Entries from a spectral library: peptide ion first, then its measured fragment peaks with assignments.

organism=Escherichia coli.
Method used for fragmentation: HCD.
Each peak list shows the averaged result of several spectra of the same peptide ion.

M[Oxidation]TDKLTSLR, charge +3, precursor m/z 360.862
    [101.071,7]
    [102.055,5]
    [110.071,7]
    [112.087,5] [imm(R-17)]
    [115.087,2]
    [120.081,4]
    [129.066,8]
    [129.091,3]
    [129.102,100]
    [129.113,4] [imm(R)]
    [130.086,9]
    [136.076,7]
    [145.097,2]
    [147.113,17]
    [158.092,4] [y1-17]
    [171.076,10]
    [173.092,2]
    [173.128,5]
    [175.119,32] [y1]
    [185.165,5]
    [187.144,6]
    [189.087,10]
    [197.128,2]
    [197.165,3]
    [199.072,1]
    [201.123,4]
    [209.092,2]
    [215.138,15]
    [217.082,12]
    [218.150,17]
    [226.118,13]
    [240.098,12]
    [242.186,2]
    [244.129,11]
    [287.664,45]
    [288.202,3] [y2]
    [309.155,3]
    [327.165,9] [int. TDK-18]
    [341.716,2]
    [345.176,14] [int. TDK]
    [350.230,4] [y6-18^2]
    [350.721,14] [y6-17^2]
    [359.234,53] [y6^2]
    [375.235,12] [y3]
    [398.251,9]
    [407.744,3] [y7-18^2]
    [412.722,7]
    [416.748,17] [y7^2]
    [422.240,3]
    [426.720,6]
    [440.248,9]
    [445.261,5]
    [446.264,8]
    [449.258,3]
    [457.258,15]
    [459.259,3] [y4-17]
    [465.761,11]
    [466.239,77]
    [466.742,91]
    [467.271,64] [y8^2]
    [476.283,86] [y4]
    [512.292,16]
    [562.322,11]
    [571.353,3] [y5-18]
    [589.366,91] [y5]
    [599.349,2]
    [672.320,7]
    [717.462,28] [y6]
    [814.427,5]
    [832.495,4] [y7]
Confidence in the match: 99%

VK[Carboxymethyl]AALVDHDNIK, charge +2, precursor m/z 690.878
    [110.072,4] [imm(H)]
    [121.732,4]
    [129.102,21] [y1-18]
    [130.086,8] [y1-17]
    [141.102,34]
    [147.113,21] [y1]
    [159.092,5]
    [166.073,5]
    [169.097,34]
    [171.113,4]
    [185.092,6]
    [186.124,100]
    [197.092,5]
    [204.134,15]
    [212.176,6]
    [214.118,6]
    [223.144,6]
    [240.135,5]
    [240.171,17]
    [256.130,5]
    [260.197,6] [y2]
    [268.134,4]
    [268.165,79] [b2-18]
    [285.156,35]
    [285.193,12]
    [286.139,7]
    [316.167,4]
    [317.218,7]
    [318.221,7]
    [327.165,4]
    [333.192,12]
    [334.195,14]
    [339.165,4]
    [339.203,8] [b3-18]
    [355.183,4]
    [356.192,19]
    [356.231,17] [y3-18]
    [357.178,9]
    [372.188,5]
    [373.190,6]
    [374.241,19] [y3]
    [404.229,5]
    [405.233,9]
    [410.240,5] [b4-18]
    [424.254,5]
    [427.268,9]
    [441.276,4]
    [457.278,6]
    [458.280,11]
    [459.282,17]
    [462.275,6]
    [463.277,8]
    [467.261,5]
    [468.265,9]
    [469.268,15]
    [480.218,4] [int. HDNI]
    [486.275,5]
    [487.278,8]
    [489.267,10] [y4]
    [503.771,6] [y9-18^2]
    [511.256,7]
    [512.357,5]
    [516.263,7]
    [518.294,5]
    [519.299,15]
    [520.303,29]
    [525.288,4]
    [526.290,7]
    [540.351,10]
    [544.258,9]
    [546.793,4]
    [560.791,26]
    [591.294,4]
    [595.249,4]
    [603.334,7]
    [617.334,5]
    [626.326,33] [y5]
    [639.419,6]
    [640.852,36]
    [654.384,6]
    [655.372,11]
    [667.876,4]
    [672.394,21]
    [681.382,5]
    [681.880,6]
    [722.347,6]
    [741.352,23] [y6]
    [754.445,6]
    [836.390,9]
    [840.421,25] [y7]
    [878.436,4]
    [921.478,4]
    [949.474,12]
    [953.505,21] [y8]
    [1006.531,8] [y9-18]
    [1024.542,33] [y9]
    [1077.567,7] [y10-18]
    [1078.564,7] [y10-18 M+1]
    [1095.579,82] [y10]
    [1120.578,5]
Confidence in the match: 99%

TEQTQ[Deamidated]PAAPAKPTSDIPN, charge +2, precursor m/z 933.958
    [129.102,4]
    [133.061,4] [y1]
    [142.075,2]
    [170.081,1]
    [175.119,2]
    [185.092,1]
    [188.092,3]
    [195.076,1]
    [200.139,5] [int. AK]
    [203.103,5] [a2]
    [212.103,5] [y2-18]
    [213.087,13] [b2-18]
    [230.114,100] [y2]
    [231.098,14] [b2]
    [258.109,2] [int. EQ]
    [323.137,2]
    [341.146,6] [b3-18]
    [343.198,2] [y3]
    [401.168,3] [int. PTSD]
    [408.225,1] [int. PAAPA]
    [425.168,2]
    [442.193,5] [b4-18]
    [443.179,6] [b4-17]
    [460.204,5] [b4]
    [486.257,1]
    [553.227,4]
    [571.233,10] [b5-18]
    [589.245,8] [b5]
    [642.349,4]
    [697.354,5]
    [743.358,5] [y7]
    [782.435,2]
    [811.448,10]
    [812.431,1]
    [828.373,7] [b8]
    [871.454,2] [y8]
    [881.472,7]
    [924.968,2]
    [925.458,3]
    [936.481,8]
    [1021.567,3]
    [1022.536,3]
    [1023.526,1]
    [1039.542,18] [y10]
    [1050.564,10]
    [1051.584,1]
    [1110.579,4] [y11]
    [1181.619,1] [y12]
    [1260.649,1] [y13-18]
    [1261.645,5] [y13-17]
    [1278.670,37] [y13]
    [1389.706,2] [y14-18]
    [1407.702,2] [y14]
    [1508.755,2] [y15]
    [1524.718,14] [b15]
    [1609.811,2] [a16]
    [1637.808,20] [b16]
Confidence in the match: 99%

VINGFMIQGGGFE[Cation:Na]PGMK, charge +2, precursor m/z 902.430
    [100.268,3]
    [100.376,4]
    [100.383,5]
    [104.053,7] [imm(M)]
    [110.072,3]
    [120.081,11] [imm(F)]
    [129.102,17] [y1-18]
    [130.086,12] [y1-17]
    [136.076,7]
    [143.118,4]
    [147.113,24] [y1]
    [155.082,14] [int. PG]
    [171.113,4]
    [175.119,6]
    [185.165,52] [a2]
    [187.144,5]
    [199.181,6]
    [204.135,3]
    [213.160,23] [b2]
    [214.999,3]
    [215.010,6]
    [215.021,4]
    [215.139,4]
    [227.175,5]
    [228.135,12] [int. IN]
    [242.150,4] [int. IQ]
    [274.187,3]
    [278.153,17] [y2]
    [285.155,4] [int. ING]
    [286.122,12] [int. PGM]
    [286.140,3]
    [291.145,3]
    [299.171,8] [int. IQG]
    [302.098,4]
    [302.560,4]
    [313.187,5]
    [315.207,3]
    [327.203,7] [b3]
    [335.174,10] [y3]
    [336.137,3] [int. GFM]
    [364.186,3]
    [384.224,10] [b4]
    [401.167,4]
    [414.216,4] [y4-18]
    [415.177,5]
    [418.209,6]
    [427.228,5]
    [432.227,100] [y4]
    [433.154,3]
    [450.181,7] [int. NGFM]
    [454.209,7]
    [472.203,3]
    [503.297,8] [a5]
    [514.250,5]
    [528.266,4]
    [531.292,3] [b5]
    [543.259,4]
    [546.237,3]
    [578.296,3]
    [585.286,4]
    [645.305,4] [b6-17]
    [662.332,4] [b6]
    [691.379,4]
    [717.332,4]
    [739.331,7] [y14^2]
    [773.287,3]
    [796.352,26] [y15^2]
    [844.363,4] [y8]
    [852.897,11] [y16^2]
    [868.440,3]
    [885.461,3] [b8-18]
    [886.451,32] [b8-17]
    [893.427,5] [parent-18^2]
    [893.919,12] [parent-17^2]
    [1007.463,5]
    [1011.431,4] [y10-18]
    [1012.422,7] [y10-17]
    [1014.432,4]
    [1029.442,24] [y10]
    [1046.437,4]
    [1142.526,21] [y11]
    [1145.472,4]
    [1160.478,10]
    [1214.627,3]
    [1215.598,8]
    [1243.590,5]
    [1273.563,29] [y12]
    [1278.612,4]
    [1314.556,5]
    [1344.636,36] [a13]
    [1355.614,4] [b13-17]
    [1372.632,51] [b13]
    [1420.632,9] [y13]
    [1477.657,14] [y14]
    [1498.711,3] [a15]
    [1526.703,9] [b15]
    [1574.672,3] [y15-17]
    [1591.697,25] [y15]
    [1629.748,7] [a16]
    [1657.737,5] [b16]
Confidence in the match: 99%

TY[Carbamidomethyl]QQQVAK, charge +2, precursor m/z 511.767
    [72.081,15] [imm(V)]
    [74.061,36] [a1]
    [84.045,22] [imm(Q-17)]
    [84.081,20] [imm(K-17)]
    [86.097,38]
    [87.056,3]
    [101.071,23] [imm(Q)]
    [102.055,10]
    [104.053,3]
    [110.072,13]
    [112.087,3]
    [120.081,3]
    [127.087,3]
    [129.066,2]
    [129.102,36] [y1-18]
    [130.086,14] [y1-17]
    [133.061,3]
    [136.076,12] [imm(Y)]
    [141.102,3]
    [143.118,3]
    [147.113,30] [y1]
    [155.081,5]
    [164.070,3]
    [169.097,4]
    [173.092,17]
    [175.119,9]
    [183.112,3]
    [186.123,9]
    [187.144,11]
    [193.097,22]
    [197.128,2]
    [200.139,5] [y2-18]
    [201.087,22]
    [201.123,2] [y2-17]
    [215.139,3]
    [218.150,26] [y2]
    [221.128,2]
    [226.118,4]
    [226.154,3]
    [239.113,2]
    [240.097,5]
    [243.145,3]
    [244.165,11]
    [249.123,4]
    [249.159,3]
    [250.118,4]
    [251.150,2]
    [257.124,8] [int. QQ]
    [262.139,3]
    [266.149,3]
    [268.129,3]
    [276.134,6]
    [278.113,3]
    [283.176,3]
    [294.144,100] [a2]
    [303.213,3]
    [314.171,2]
    [317.218,10] [y3]
    [322.139,30] [b2]
    [327.202,3]
    [339.166,5]
    [342.195,4]
    [349.150,4] [int. Y[Carbamidomethyl]Q]
    [368.156,11]
    [369.139,4]
    [385.182,5] [int. QQQ]
    [427.267,2] [y4-18]
    [428.251,4] [y4-17]
    [433.205,5]
    [439.230,3]
    [445.276,8] [y4]
    [450.198,6] [b3]
    [453.718,2]
    [455.722,2]
    [466.240,3]
    [467.222,7]
    [484.252,3] [int. QQQV]
    [494.243,3]
    [503.256,4] [parent-17^2]
    [530.224,4]
    [547.245,7]
    [555.325,3]
    [556.310,7] [y5-17]
    [573.335,14] [y5]
    [578.256,4] [b4]
    [595.283,3]
    [650.309,2]
    [650.803,5]
    [659.312,2]
    [683.383,8]
    [684.367,24] [y6-17]
    [693.282,3]
    [701.393,35] [y6]
    [706.313,3] [b5]
    [710.308,11]
    [740.429,8]
    [823.396,6]
    [904.449,3] [y7-17]
    [910.432,2]
    [921.477,16] [y7]
Confidence in the match: 99%

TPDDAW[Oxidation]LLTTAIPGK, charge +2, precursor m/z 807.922
    [120.081,10]
    [129.102,17] [y1-18]
    [130.086,7] [y1-17]
    [136.076,12]
    [147.113,16] [y1]
    [155.081,5] [int. PG]
    [171.113,8] [a2]
    [173.092,4] [int. TA]
    [173.128,5]
    [175.087,3]
    [175.119,10]
    [183.149,3]
    [185.092,4] [int. PD-28]
    [186.124,5] [y2-18]
    [199.108,4] [b2]
    [201.123,4]
    [204.134,17] [y2]
    [213.087,4] [int. PD]
    [283.177,6] [y3-18]
    [301.187,100] [y3]
    [314.135,4] [b3]
    [328.113,9] [int. PDD]
    [399.151,5] [int. PDDA]
    [414.272,5] [y4]
    [429.161,7] [b4]
    [482.189,4] [b5-18]
    [500.198,4] [b5]
    [684.261,6] [b6-18]
    [687.404,5] [y7]
    [714.307,4] [int. PDDAW[Oxidation]L]
    [800.486,6] [y8]
    [845.472,6]
    [910.429,4] [b8-18]
    [913.569,6] [y9]
    [1183.567,3] [b11-18]
Confidence in the match: 99%